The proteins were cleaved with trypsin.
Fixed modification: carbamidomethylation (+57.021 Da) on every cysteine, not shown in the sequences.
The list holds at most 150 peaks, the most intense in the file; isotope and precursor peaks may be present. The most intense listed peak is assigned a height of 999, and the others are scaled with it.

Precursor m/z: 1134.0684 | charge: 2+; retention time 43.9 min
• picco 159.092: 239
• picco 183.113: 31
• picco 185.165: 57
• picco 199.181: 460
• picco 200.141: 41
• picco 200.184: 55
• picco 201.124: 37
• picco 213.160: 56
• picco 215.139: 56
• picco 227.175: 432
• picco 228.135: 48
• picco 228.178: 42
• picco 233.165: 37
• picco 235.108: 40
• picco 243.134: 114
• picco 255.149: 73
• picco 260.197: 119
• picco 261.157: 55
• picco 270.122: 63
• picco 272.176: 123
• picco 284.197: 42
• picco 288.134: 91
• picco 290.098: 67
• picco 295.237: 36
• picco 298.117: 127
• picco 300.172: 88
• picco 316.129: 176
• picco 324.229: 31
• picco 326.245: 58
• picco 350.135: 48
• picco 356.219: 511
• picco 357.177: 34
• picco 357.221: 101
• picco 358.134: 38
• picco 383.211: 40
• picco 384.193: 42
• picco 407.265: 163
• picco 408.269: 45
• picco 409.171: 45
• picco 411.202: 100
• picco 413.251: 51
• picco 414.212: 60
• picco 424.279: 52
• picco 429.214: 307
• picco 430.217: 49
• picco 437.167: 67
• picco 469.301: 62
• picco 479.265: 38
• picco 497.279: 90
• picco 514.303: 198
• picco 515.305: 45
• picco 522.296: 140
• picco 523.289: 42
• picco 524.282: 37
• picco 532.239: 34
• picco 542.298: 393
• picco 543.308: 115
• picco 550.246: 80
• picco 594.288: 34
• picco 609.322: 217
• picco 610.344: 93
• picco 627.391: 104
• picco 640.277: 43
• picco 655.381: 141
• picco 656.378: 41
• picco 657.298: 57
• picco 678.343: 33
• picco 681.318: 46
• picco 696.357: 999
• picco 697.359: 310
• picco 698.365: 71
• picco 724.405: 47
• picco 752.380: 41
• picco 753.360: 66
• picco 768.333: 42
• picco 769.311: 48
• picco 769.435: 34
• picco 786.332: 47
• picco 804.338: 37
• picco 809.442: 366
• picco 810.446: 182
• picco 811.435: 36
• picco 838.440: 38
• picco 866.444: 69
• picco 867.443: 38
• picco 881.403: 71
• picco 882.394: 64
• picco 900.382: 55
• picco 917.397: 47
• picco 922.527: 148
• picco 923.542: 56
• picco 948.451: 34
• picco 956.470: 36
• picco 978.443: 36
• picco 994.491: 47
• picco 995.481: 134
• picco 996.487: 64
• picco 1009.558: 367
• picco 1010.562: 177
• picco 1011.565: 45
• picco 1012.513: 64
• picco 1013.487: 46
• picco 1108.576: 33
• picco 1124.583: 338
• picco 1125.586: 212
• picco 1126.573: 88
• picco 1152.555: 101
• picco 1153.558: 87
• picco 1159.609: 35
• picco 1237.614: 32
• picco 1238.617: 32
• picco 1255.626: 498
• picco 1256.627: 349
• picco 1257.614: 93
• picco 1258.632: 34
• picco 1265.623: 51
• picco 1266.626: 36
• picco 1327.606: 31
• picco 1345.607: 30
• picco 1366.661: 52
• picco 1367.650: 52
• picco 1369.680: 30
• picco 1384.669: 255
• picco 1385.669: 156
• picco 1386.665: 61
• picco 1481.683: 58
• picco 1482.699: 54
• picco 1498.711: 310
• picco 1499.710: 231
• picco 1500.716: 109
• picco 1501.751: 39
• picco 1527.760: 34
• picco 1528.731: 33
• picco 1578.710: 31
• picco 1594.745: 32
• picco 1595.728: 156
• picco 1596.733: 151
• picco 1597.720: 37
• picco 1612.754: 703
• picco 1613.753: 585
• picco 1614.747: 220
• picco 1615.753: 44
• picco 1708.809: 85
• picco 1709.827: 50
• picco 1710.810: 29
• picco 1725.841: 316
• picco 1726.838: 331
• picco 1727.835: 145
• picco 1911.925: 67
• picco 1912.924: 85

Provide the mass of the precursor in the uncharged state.
It comes to 2266.122 Da, via (m/z − 1.00728) × 2.

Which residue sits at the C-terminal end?
The residue is lysine (K).

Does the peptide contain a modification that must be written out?
None.

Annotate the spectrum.
159.09 = W immonium | 183.11 = SL-H2O internal | 199.18 = a2 | 200.14 = LN-CO internal | 200.18 = a2 M+1 | 201.12 = SL internal | 215.14 = LE-CO internal | 227.18 = b2 | 228.14 = LN internal | 228.18 = b2 M+1 | 243.13 = LE internal | 260.20 = y2 | 272.18 = WL-CO internal | 288.13 = EW-CO internal | 290.10 = SSD internal | 298.12 = EW-H2O internal | 300.17 = WL internal | 316.13 = EW internal | 350.14 = SDF internal | 356.22 = b3 | 357.22 = b3 M+1 | 358.13 = NNE internal | 407.27 = y3 | 408.27 = y3 M+1 | 411.20 = LEW-H2O internal | 414.21 = WLN internal | 429.21 = LEW internal | 430.22 = LEW internal M+1 | 437.17 = SSDF internal | 514.30 = a4 | 515.31 = a4 M+1 | 522.30 = y4 | 524.28 = b4-H2O | 542.30 = b4 | 609.32 = y5 | 627.39 = a5 | 655.38 = b5 | 678.34 = y6-H2O | 696.36 = y6 | 697.36 = y6 M+1 | 698.37 = y6 M+2 | 809.44 = y7 | 810.45 = y7 M+1 | 866.44 = b7-NH3 | 867.44 = b7-NH3 M+1 | 922.53 = y8 | 956.47 = y16²⁺ | 995.48 = b8-NH3 | 996.49 = b8-NH3 M+1 | 1009.56 = y9 | 1010.56 = y9 M+1 | 1011.57 = y9 M+2 | 1012.51 = b8 | 1124.58 = y10 | 1125.59 = y10 M+1 | 1237.61 = y11-H2O | 1238.62 = y11-H2O M+1 | 1255.63 = y11 | 1256.63 = y11 M+1 | 1327.61 = b11-H2O | 1345.61 = b11 | 1366.66 = y12-H2O | 1367.65 = y12-NH3 | 1384.67 = y12 | 1385.67 = y12 M+1 | 1386.67 = y12 M+2 | 1481.68 = y13-NH3 | 1498.71 = y13 | 1499.71 = y13 M+1 | 1500.72 = y13 M+2 | 1594.75 = y14-H2O | 1595.73 = y14-NH3 | 1596.73 = y14-NH3 M+1 | 1612.75 = y14 | 1613.75 = y14 M+1 | 1614.75 = y14 M+2 | 1615.75 = y14 M+3 | 1708.81 = y15-NH3 | 1725.84 = y15 | 1726.84 = y15 M+1 | 1727.84 = y15 M+2 | 1911.93 = y16 | 1912.92 = y16 M+1

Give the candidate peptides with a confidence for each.
LLEWLNNEMDSLISSDFLK (confident)

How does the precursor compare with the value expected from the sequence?
The m/z should be 1134.0668 in theory, so the error is +1.4 ppm.

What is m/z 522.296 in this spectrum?
The peak at m/z 522.296 is assigned to y4, which represents the last 4 residues (DFLK), charge 1+.

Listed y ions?
y2, y3, y4, y5, y6, y7, y8, y9, y10, y11, y12, y13, y14, y15 and y16.

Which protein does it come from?
Amino acid binding protein (cjaA, Q9RNF9, Helicobacter pylori), residues 246 to 264 (not unique: other genes encoding it, 6).